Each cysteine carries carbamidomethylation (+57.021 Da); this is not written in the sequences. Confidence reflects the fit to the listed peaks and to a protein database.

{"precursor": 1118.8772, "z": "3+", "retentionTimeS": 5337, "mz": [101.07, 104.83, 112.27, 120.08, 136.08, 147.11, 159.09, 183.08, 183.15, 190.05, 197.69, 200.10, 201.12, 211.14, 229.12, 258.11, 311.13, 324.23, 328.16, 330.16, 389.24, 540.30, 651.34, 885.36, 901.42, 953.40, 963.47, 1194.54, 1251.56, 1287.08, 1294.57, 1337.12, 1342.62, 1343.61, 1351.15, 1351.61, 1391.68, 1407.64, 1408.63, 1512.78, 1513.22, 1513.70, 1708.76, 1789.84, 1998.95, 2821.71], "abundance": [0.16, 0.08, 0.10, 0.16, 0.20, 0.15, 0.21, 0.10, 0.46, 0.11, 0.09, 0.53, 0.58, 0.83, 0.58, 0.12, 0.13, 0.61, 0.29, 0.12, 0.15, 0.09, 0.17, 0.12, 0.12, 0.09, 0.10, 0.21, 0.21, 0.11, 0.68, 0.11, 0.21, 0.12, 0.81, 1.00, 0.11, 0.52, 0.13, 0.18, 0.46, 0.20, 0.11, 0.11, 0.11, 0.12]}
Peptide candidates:
#1 DLTPLILSNCQYQVEEGRETVQ[Deamidated]EFDLEK - 30%
#2 DLTPLILSNCQYQ[Deamidated]VEEGRETVQEFDLEK - 30%
#3 DLTPLILSNCQ[Deamidated]YQVEEGRETVQEFDLEK - 25%
From protein: E3 ubiquitin-protein ligase RNF213 (RNF213, Q63HN8); Taxon: Homo sapiens; Precursor neutral mass: 3353.610 Da
Fragment matches for the leading candidate: 147.11 y1 +K, 389.24 y3 +LE, 651.34 y5 +FD, 1194.54 y19^2+, 1251.56 y20^2+ +N, 1351.61 y22^2+ +LS, 1513.22 y25^2+ +PLI, 229.12 b2 +DL, 330.16 b3 +T, 540.30 b5 +PL, 1342.62 y22-H2O^2+, 201.12 a2, 324.23 int PLI, 101.07 imm(Q), 120.08 imm(F), 136.08 imm(Y)

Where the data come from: In terms of species, the sample is from Homo sapiens. Protein digestion was performed with trypsin. Fragmentation = HCD.